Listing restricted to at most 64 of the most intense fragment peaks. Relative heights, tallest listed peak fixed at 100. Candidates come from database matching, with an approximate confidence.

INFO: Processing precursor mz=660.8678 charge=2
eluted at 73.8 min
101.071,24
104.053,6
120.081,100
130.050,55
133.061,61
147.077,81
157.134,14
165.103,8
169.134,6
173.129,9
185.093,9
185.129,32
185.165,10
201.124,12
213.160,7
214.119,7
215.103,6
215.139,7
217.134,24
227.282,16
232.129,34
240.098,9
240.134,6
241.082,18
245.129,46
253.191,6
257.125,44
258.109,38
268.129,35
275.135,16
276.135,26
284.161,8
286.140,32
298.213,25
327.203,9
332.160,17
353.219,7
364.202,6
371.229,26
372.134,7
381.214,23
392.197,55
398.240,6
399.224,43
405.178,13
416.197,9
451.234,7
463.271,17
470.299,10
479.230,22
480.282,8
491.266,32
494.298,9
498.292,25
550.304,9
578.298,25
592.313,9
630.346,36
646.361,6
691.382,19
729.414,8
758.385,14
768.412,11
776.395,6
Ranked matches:
#1 ISPFFVPSTIVN - 70%
Measured neutral mass: 1319.721 Da
Ions assigned:
133.061  y1+
232.129  y2+
630.346  y6+
729.414  y7+
201.124  b2+
592.313  b5+
691.382  b6+
214.119  y2-H2O+
215.103  y2-NH3+
327.203  y3-H2O+
173.129  a2+
268.129  PST-H2O internal
284.161  VPS internal
286.140  PST internal
332.160  SPF internal
392.197  PFF internal
399.224  PSTI internal
479.230  SPFF internal
491.266  PFFV internal
498.292  PSTIV internal
120.081  F immonium

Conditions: Proteins were digested with trypsin. Fragmentation: HCD.